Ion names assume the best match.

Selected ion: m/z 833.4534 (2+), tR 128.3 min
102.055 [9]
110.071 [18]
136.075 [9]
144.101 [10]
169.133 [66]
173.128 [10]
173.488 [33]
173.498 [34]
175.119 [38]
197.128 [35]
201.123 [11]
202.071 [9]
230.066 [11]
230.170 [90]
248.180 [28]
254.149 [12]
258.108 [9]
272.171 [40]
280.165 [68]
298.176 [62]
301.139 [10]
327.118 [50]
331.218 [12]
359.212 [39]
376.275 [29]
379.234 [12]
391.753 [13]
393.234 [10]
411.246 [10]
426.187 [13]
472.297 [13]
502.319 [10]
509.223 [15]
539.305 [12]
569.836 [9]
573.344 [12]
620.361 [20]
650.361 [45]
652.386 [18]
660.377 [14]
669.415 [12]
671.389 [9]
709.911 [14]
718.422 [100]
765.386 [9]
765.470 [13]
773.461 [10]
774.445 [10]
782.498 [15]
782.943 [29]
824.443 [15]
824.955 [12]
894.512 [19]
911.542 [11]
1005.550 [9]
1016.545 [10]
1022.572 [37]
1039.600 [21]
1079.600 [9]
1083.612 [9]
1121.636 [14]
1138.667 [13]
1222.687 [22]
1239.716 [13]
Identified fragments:
175.119 → y1
650.361 → y5
765.386 → y6
359.212 → b1
472.297 → b2
573.344 → b3
660.377 → b4
773.461 → b5
1016.545 → b7
331.218 → a1
824.443 → precursor-H2O++
102.055 → imm E
230.170 → whole tag
Top candidate: (tmt)-EITSLQN(deam)SFQLR (99%)
Modified residues: a TMT 6/10/11-plex tag on the N-terminus and deamidation on N7
Molecular formula: C70[13C]4H121N18[15N]O24
Mass error: -0.8 ppm
Share of listed intensity explained: 23%
Backbone bonds with an ion: 8 of 11
Neutral mass: 1664.892 Da
Order taken from the database: S8-L11

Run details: Derived from Sus scrofa domesticus. The sample: strain: Large White; material: myocardial tissue. The sample was digested using trypsin. Run on Orbitrap Fusion, fragmented with HCD.